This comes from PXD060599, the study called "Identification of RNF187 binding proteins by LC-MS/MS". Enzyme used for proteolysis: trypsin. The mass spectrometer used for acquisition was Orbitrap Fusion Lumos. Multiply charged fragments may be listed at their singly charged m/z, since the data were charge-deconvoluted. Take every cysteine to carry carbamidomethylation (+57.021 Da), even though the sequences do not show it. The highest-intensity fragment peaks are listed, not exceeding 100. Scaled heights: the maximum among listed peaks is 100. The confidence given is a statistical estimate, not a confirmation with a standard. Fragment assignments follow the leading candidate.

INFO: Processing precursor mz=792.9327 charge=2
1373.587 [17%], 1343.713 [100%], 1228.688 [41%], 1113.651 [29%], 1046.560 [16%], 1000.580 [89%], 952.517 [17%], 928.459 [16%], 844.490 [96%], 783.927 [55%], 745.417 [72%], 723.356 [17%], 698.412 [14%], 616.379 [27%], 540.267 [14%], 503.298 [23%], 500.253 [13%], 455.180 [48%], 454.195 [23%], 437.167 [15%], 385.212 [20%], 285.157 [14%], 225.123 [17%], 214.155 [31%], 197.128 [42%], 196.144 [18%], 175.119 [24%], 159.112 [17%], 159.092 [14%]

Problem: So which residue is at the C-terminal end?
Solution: Arginine (R).

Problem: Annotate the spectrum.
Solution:
1343.713 → y11
844.490 → y7
1000.580 → y8
745.417 → y6
783.927 → prec-H2O^2+
455.180 → b4-NH3
1228.688 → y10
214.155 → a2
1113.651 → y9
616.379 → y5
175.119 → y1
503.298 → y4
454.195 → b4-H2O
225.123 → b2-NH3

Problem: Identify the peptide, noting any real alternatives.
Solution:
1. QLDDLK(fo)VELSQLR	90%

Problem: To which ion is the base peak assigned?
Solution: The ion y11 accounts for m/z 1343.713: the last 11 residues (DDLKVELSQLR), charge 1+.

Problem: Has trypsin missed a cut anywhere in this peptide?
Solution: Zero missed sites.